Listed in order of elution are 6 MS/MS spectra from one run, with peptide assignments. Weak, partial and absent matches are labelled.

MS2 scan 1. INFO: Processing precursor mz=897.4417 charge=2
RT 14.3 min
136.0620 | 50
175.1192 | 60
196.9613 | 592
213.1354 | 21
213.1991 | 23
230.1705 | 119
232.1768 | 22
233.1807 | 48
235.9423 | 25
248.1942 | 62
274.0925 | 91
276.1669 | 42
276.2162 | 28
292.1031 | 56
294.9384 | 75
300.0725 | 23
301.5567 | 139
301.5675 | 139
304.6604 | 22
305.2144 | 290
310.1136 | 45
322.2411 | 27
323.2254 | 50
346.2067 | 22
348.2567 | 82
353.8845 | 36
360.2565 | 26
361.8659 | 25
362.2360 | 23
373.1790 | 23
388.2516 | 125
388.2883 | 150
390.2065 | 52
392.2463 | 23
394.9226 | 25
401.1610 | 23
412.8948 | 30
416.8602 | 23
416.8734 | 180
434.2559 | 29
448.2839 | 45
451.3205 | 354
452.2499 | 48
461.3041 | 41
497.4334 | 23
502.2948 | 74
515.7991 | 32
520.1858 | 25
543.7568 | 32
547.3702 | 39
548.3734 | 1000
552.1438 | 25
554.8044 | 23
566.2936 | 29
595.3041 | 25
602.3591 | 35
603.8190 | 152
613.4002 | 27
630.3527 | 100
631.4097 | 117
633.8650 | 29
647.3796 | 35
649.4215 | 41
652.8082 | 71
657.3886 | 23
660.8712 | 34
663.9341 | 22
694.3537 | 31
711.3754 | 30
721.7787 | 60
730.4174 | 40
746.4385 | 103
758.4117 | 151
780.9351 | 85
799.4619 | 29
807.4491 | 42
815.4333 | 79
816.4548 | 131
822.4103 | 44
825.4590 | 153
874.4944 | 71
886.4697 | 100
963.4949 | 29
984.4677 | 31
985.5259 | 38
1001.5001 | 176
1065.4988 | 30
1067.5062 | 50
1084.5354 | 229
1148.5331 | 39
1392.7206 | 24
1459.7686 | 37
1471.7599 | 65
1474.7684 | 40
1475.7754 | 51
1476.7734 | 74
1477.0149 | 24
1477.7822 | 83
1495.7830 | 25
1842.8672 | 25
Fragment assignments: 548.37 y2+; 451.32 y1+; 305.21 whole tag; 1001.50 b7-CH4SO+; 758.41 b4-CH4SO+; 631.41 y3-H3PO4+; 746.44 y4-H3PO4+; 886.47 b6-CH4SO+; 630.35 b3-CH4SO+; 815.43 b5-CH4SO+; 502.29 b2-CH4SO+; 874.49 y6-H3PO4+; 452.25 b1+; 822.41 b4+; 1148.53 b8-H3PO4+; 694.35 b3+; 1065.50 b7+; 711.38 y3-H2O+; 566.29 b2+
Interpretation: (+304.21)-M(+15.99)NQQGADT(+79.97)PK(+304.21)
Reliability: 99%

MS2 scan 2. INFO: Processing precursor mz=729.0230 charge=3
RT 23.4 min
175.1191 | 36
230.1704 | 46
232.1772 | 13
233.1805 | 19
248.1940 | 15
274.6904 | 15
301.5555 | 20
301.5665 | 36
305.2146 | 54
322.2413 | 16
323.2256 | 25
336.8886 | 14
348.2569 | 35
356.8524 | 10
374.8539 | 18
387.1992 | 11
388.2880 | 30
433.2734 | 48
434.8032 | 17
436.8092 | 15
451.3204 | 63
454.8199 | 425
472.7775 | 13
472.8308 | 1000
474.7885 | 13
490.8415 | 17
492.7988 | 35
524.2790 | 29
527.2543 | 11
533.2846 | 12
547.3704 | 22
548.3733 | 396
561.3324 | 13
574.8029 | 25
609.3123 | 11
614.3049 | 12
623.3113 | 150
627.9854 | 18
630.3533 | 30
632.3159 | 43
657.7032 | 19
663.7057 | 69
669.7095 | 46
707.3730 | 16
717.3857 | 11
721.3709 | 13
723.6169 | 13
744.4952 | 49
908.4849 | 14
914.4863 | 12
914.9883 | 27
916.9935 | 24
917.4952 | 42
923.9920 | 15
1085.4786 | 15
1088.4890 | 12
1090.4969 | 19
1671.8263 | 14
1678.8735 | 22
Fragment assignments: 548.37 y2+; 451.32 y1+; 305.21 whole tag; 744.50 y4+; 433.27 b1+; 630.35 b3-H3PO4+; 524.28 b7-H3PO4++; 274.69 y2++; 561.33 b2+; 717.39 b4-H3PO4+
Interpretation: (+304.21)-QQS(+79.97)SSSRES(+79.97)PVPK(+304.21)
Reliability: 55%
Also possible: (+304.21)-QQSS(+79.97)SSRES(+79.97)PVPK(+304.21) (20%); (+304.21)-QQSSS(+79.97)SRES(+79.97)PVPK(+304.21) (10%); (+304.21)-QQSSSS(+79.97)RES(+79.97)PVPK(+304.21) (10%)

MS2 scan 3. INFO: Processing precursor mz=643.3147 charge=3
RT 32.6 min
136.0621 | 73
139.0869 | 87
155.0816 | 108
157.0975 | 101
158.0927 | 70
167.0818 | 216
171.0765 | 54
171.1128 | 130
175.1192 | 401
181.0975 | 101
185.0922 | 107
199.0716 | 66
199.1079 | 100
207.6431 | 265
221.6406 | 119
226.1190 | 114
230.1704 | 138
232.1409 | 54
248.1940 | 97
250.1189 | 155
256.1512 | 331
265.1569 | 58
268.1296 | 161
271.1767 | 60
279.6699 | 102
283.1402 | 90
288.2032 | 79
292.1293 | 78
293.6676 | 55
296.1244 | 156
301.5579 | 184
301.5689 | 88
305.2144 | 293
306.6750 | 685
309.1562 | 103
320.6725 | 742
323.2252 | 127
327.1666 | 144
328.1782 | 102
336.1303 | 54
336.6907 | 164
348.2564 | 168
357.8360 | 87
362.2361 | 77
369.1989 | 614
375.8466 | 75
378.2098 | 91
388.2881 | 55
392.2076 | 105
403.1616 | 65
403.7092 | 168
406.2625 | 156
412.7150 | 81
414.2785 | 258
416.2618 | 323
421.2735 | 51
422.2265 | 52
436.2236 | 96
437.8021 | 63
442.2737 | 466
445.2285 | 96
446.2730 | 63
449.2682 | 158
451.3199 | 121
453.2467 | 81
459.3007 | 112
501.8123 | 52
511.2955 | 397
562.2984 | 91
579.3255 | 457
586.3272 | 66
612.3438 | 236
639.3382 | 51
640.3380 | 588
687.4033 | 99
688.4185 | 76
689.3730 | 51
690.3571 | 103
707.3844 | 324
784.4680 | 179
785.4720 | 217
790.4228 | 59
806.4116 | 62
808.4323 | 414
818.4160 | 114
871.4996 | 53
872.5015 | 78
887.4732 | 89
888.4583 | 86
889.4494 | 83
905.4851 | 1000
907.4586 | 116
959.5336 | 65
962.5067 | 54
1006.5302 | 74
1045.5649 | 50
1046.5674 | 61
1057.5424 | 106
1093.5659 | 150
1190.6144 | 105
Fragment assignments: 905.49 y8+; 320.67 b3-H3PO4++; 369.20 b4-H3PO4++; 640.34 b3-H3PO4+; 442.27 b1+; 579.33 y5+; 808.43 y7+; 175.12 y1+; 511.30 b2-H3PO4+; 256.15 b2-H3PO4++; 707.38 y6+; 416.26 y4+; 305.21 whole tag; 414.28 a1+; 167.08 internal-PS-H2O; 1093.57 y10+; 327.17 internal-PTQ; 171.11 internal-TP-CO; 221.64 b1++; 185.09 internal-PS; 1190.61 y11+; 690.36 y6-NH3+; 309.16 internal-PTQ-H2O; 157.10 internal-PS-CO; 181.10 internal-TP-H2O; 199.11 internal-TP; 562.30 y5-NH3+; 887.47 y8-H2O+; 888.46 y8-NH3+; 412.72 b5-H3PO4++; 453.25 y8++; 288.20 y2+; 292.13 internal-QY; 1006.53 y9+; 158.09 y1-NH3+; 271.18 y2-NH3+; 790.42 y7-H2O+
Interpretation: (+304.21)-HS(+79.97)EPSTPTQYGALR
Reliability: 99%

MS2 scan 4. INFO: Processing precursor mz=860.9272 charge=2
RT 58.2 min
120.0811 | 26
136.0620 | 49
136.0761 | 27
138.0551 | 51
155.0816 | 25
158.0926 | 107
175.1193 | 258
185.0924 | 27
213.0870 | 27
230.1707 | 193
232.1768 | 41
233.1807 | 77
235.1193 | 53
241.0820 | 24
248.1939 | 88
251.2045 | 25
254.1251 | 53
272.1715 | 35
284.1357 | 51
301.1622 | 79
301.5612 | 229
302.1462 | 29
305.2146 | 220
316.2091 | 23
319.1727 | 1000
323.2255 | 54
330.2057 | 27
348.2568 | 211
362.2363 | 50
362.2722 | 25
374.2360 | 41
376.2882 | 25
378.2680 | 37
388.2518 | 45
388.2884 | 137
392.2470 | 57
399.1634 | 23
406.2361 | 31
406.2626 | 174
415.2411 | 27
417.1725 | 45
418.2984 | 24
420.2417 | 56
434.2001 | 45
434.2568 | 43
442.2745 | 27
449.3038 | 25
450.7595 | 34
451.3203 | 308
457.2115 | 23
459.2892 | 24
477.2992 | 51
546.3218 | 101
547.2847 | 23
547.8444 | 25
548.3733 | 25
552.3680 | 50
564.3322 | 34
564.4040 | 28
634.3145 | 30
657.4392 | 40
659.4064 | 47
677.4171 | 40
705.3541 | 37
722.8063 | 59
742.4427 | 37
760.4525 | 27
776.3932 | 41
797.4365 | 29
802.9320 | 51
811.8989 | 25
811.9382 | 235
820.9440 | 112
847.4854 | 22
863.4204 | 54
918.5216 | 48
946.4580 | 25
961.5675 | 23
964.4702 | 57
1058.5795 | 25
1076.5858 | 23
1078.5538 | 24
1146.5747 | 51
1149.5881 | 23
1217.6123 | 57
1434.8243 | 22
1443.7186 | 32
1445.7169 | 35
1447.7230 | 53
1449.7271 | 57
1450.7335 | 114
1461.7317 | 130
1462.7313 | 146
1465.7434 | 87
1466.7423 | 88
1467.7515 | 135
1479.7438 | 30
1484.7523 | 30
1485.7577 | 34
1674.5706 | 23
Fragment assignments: 319.17 y3+; 175.12 y1+; 811.94 prec-H3PO4++; 305.21 whole tag; 406.26 b1+; 158.09 y1-NH3+; 546.32 b3-H2O+; 301.16 y3-H2O+; 1217.61 y13-H3PO4+; 863.42 y9+; 477.30 b2+; 1146.57 y12-H3PO4+; 918.52 b7-H3PO4+; 659.41 b4-H2O+; 434.20 y4+; 417.17 y4-NH3+; 776.39 y8+; 677.42 b4+; 378.27 a1+; 705.35 y7+; 564.33 b3+; 634.31 y6+; 302.15 y3-NH3+; 760.45 b5-H3PO4+; 449.30 a2+; 946.46 y10-H3PO4+; 459.29 b2-H2O+; 1076.59 b9-H3PO4+; 547.28 y5+; 847.49 b6-H3PO4+
Interpretation: (+304.21)-TASLT(+79.97)SAASIDGSR
Reliability: 70%
Also possible: (+304.21)-TAS(+79.97)LTSAASIDGSR (30%)

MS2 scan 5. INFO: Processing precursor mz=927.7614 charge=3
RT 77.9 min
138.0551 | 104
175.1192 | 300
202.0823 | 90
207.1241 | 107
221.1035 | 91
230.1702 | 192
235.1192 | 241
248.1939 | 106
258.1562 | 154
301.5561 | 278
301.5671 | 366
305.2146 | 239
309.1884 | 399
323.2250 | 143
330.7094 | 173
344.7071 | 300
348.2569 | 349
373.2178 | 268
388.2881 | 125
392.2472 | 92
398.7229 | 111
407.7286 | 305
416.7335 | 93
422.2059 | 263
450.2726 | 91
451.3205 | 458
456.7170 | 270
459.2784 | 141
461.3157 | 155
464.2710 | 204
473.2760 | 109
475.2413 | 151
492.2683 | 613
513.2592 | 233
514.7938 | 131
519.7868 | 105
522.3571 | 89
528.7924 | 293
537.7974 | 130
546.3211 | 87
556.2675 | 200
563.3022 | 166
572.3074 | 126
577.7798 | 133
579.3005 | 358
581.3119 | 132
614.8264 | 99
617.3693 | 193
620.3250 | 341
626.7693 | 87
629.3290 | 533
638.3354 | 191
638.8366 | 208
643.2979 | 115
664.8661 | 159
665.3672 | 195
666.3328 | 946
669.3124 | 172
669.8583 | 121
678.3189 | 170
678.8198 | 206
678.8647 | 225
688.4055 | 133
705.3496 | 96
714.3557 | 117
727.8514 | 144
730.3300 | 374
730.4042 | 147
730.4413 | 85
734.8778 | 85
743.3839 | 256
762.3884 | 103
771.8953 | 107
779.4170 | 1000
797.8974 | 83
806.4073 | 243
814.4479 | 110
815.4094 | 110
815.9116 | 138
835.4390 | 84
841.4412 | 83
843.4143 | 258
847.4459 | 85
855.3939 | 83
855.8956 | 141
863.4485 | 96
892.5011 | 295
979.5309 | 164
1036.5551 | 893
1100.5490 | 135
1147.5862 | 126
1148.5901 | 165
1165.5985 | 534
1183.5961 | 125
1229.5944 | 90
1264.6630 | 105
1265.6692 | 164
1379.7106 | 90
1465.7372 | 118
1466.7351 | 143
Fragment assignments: 779.42 y7-CH4SO+; 666.33 y6-CH4SO+; 1036.56 y10-CH4SO+; 492.27 y4-CH4SO+; 1165.60 y11-CH4SO+; 309.19 b3-H3PO4++; 730.33 y6+; 579.30 y5-CH4SO+; 175.12 y1+; 344.71 b4-H3PO4++; 892.50 y8-CH4SO+; 456.72 b6-H3PO4++; 373.22 b5-H3PO4++; 422.21 b5++; 305.21 whole tag; 513.26 b7-H3PO4++; 678.82 b10-H3PO4++ isotope; 556.27 y4+; 617.37 b3-H3PO4+; 678.32 b10-H3PO4++; 979.53 y9-CH4SO+; 461.32 b1+; 258.16 y2-CH4SO+; 727.85 b11-H3PO4++; 1466.74 y14-CH4SO+ isotope; 1100.55 y10+; 577.78 b8-H3PO4++; 688.41 b4-H3PO4+; 1465.74 y14-CH4SO+; 643.30 y5+; 1264.66 y12-CH4SO+; 1229.59 y11+; 626.77 b8++
Interpretation: (+304.21)-RSS(+79.97)AGS(+79.97)LESNVEGSIISSPHM(+15.99)R
Reliability: 80%
Also possible: (+304.21)-RS(+79.97)SAGS(+79.97)LESNVEGSIISSPHM(+15.99)R (10%)

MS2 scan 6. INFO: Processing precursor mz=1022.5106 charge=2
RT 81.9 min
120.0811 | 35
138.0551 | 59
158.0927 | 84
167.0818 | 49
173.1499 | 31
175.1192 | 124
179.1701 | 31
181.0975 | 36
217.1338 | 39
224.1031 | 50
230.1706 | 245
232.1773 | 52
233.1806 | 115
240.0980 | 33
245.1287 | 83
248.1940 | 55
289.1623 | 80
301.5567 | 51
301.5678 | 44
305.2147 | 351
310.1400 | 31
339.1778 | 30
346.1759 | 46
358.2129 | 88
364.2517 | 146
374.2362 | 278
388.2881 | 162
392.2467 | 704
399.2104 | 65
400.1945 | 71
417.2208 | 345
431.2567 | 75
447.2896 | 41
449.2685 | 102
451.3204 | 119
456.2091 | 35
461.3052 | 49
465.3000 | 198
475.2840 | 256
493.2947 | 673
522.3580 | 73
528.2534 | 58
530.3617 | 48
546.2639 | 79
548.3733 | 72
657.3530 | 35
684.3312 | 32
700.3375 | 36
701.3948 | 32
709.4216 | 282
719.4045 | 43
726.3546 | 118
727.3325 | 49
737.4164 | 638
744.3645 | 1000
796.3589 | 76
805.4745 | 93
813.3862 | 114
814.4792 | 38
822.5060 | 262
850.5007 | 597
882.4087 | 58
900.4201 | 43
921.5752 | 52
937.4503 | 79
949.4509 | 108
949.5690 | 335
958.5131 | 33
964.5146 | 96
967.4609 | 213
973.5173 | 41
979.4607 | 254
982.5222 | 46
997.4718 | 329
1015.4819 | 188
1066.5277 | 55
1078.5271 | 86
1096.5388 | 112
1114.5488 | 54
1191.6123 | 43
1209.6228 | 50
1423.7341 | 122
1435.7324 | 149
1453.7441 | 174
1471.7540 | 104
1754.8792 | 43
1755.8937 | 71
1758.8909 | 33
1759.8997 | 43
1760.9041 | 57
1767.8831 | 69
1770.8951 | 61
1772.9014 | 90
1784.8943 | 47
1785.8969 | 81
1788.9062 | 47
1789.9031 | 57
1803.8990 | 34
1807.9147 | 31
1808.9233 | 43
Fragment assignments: 744.36 y7+; 392.25 b1+; 493.29 b2+; 737.42 b4+; 850.50 b5+; 305.21 whole tag; 417.22 y4+; 949.57 b6+; 997.47 y10-H3PO4+; 709.42 a4+; 822.51 a5+; 475.28 b2-H2O+; 465.30 a2+; 1453.74 y14-H3PO4+; 364.25 a1+; 175.12 y1+; 726.35 y7-H2O+; 813.39 y8-H3PO4+; 1096.54 y11-H3PO4+; 358.21 internal-PFI; 158.09 y1-NH3+; 245.13 internal-PF; 289.16 y3+; 546.26 y5+; 400.19 y4-NH3+; 399.21 y4-H2O+; 528.25 y5-H2O+; 921.58 a6+; 1209.62 y12-H3PO4+; 727.33 y7-NH3+; 346.18 internal-TPF; 900.42 y9-H3PO4+; 719.40 b4-H2O+; 973.52 prec-H3PO4++; 217.13 internal-PF-CO; 120.08 imm(F); 456.21 internal-PTEQ
Interpretation: (+304.21)-STPFIVPSS(+79.97)PTEQGGR
Reliability: 95%
Also possible: (+304.21)-STPFIVPS(+79.97)SPTEQGGR (5%)

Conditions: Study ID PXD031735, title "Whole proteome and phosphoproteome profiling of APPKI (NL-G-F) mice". The sample was obtained from Mus musculus. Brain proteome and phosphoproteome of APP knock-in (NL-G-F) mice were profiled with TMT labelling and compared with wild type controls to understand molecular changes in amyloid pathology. Peptides were generated by digestion with trypsin. The instrument was Q Exactive HF, and the fragmentation method was HCD.